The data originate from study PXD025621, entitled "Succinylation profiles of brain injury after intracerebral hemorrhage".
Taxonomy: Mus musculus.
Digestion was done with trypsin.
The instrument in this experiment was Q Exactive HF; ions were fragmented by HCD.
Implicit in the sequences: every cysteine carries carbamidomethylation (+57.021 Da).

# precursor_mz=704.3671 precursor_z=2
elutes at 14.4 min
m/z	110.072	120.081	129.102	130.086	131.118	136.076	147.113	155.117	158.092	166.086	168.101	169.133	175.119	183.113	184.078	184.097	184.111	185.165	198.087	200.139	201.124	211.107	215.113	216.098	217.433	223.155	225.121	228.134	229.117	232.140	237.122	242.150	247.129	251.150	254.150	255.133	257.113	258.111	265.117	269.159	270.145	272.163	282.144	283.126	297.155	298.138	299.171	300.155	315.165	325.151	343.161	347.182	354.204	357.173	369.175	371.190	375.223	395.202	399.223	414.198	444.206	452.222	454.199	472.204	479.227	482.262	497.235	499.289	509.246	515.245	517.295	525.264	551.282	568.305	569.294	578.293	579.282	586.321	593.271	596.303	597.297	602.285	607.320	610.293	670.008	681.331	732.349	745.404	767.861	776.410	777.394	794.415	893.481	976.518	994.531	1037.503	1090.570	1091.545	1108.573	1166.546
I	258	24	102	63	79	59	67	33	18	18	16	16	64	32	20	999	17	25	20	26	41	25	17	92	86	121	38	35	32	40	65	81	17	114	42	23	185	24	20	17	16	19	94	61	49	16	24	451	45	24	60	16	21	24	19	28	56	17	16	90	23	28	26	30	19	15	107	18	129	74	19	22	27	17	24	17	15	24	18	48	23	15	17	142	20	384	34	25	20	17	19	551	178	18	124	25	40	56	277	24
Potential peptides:
1. AK[+100.0160]NTVIATGGYGR (prob. 0.99)
PTMs: succinylation on K2 | Formula: C60H98N18O21 | Precursor error: +3.0 ppm | Intensity explained: 51% | Backbone bonds with an ion: 11 of 12 | From protein: Succinate dehydrogenase [ubiquinone] flavoprotein subunit, mitochondrial (Sdha, Q8K2B3) | Species: Mus musculus | Observed mass: 1406.720 Da | Stretches of unproven order: A1-K2
Peak annotations: imm(Y) = 136.076 | y1-NH3 = 158.092 | y1 = 175.119 | internal TV-H2O = 183.113 | internal NT-H2O = 198.087 | internal TV = 201.124 | y2-NH3 = 215.113 | internal NT = 216.098 | y2 = 232.140 | a2 = 272.163 | b2-H2O = 282.144 | b2-NH3 = 283.126 | internal NTV-H2O = 297.155 | b2 = 300.155 | internal NTV = 315.165 | internal K[+100.0160]N = 343.161 | y3 = 395.202 | b3 = 414.198 | internal K[+100.0160]NT = 444.206 | y4 = 452.222 | b4-H2O = 497.235 | y5 = 509.246 | b4 = 515.245 | y6-NH3 = 593.271 | b5-H2O = 596.303 | y6 = 610.293 | y7 = 681.331 | y8-H2O = 776.410 | y8-NH3 = 777.394 | y8 = 794.415 | y9 = 893.481 | y10-H2O = 976.518 | y10 = 994.531 | y11-H2O = 1090.570 | y11-NH3 = 1091.545 | y11 = 1108.573